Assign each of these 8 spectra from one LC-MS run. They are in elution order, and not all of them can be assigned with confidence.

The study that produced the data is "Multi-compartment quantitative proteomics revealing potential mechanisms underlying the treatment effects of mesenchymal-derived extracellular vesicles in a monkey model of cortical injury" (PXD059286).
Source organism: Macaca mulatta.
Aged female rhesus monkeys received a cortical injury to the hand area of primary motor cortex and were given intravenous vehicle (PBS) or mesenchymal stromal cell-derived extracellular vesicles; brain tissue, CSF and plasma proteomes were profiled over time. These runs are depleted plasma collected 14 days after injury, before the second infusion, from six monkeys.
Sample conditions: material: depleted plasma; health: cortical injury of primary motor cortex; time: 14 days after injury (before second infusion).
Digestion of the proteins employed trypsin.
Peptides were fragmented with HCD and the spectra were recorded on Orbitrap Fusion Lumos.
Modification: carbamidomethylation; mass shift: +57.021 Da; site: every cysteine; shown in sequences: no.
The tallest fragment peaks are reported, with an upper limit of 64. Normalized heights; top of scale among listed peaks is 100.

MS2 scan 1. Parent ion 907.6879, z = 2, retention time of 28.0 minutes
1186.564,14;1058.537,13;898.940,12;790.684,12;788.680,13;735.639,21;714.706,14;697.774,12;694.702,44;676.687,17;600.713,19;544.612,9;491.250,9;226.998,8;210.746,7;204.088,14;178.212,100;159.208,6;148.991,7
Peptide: none found

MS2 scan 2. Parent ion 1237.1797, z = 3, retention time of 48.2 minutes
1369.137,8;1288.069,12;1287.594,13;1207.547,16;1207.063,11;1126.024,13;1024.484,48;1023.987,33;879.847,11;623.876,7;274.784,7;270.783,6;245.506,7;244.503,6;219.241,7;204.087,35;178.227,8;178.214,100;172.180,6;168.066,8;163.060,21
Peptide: no reliable match

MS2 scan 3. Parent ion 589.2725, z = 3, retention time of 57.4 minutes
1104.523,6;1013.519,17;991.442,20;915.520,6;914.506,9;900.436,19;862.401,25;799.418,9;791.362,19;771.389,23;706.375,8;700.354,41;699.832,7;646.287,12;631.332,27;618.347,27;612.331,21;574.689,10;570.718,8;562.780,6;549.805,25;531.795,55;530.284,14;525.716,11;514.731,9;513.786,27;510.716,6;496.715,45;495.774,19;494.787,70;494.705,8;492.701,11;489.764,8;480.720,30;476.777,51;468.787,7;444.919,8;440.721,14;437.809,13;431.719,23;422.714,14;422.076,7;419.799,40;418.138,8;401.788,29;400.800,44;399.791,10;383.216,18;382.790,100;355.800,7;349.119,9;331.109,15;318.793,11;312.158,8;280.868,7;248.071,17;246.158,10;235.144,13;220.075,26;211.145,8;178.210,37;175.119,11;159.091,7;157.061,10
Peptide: no peptide assigned

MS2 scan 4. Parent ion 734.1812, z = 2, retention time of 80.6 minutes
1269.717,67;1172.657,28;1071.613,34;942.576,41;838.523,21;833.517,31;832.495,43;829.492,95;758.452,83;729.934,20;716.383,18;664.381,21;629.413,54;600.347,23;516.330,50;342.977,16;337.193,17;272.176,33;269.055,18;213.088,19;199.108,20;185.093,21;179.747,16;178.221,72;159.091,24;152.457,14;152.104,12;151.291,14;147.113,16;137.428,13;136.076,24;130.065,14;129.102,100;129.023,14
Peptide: unknown

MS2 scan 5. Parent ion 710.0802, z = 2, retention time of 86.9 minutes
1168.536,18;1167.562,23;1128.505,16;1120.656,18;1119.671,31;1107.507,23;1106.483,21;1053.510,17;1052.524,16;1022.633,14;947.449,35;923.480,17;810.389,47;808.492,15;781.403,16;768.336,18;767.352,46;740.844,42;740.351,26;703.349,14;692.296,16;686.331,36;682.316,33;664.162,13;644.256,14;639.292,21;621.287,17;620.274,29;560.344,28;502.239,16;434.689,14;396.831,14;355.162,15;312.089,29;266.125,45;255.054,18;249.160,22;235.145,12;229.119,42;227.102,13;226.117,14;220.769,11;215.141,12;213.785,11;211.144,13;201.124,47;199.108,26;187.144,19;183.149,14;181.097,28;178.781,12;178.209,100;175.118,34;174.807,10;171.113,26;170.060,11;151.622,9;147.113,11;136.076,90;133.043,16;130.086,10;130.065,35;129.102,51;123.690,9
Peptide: unassigned

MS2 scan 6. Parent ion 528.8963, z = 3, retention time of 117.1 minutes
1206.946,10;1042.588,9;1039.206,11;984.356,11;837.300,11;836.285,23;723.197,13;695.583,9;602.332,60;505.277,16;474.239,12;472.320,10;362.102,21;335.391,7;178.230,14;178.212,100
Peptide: no peptide assigned

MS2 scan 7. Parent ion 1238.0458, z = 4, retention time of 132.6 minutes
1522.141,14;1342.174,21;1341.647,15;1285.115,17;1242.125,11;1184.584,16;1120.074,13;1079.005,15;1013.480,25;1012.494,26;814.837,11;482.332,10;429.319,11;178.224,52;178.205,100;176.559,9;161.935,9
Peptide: unassigned

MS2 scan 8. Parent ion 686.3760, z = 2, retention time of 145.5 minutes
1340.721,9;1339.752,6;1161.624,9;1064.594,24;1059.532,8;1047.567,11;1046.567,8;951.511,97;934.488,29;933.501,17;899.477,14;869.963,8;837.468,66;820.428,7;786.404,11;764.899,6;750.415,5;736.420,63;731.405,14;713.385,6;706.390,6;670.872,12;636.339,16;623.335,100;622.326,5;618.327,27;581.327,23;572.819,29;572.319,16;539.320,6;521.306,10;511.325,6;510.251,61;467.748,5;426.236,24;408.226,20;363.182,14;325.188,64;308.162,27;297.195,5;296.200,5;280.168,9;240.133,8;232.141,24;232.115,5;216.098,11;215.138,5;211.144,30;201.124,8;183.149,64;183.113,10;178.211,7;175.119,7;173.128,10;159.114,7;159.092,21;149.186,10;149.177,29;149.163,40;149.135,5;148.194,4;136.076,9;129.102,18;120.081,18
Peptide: unidentified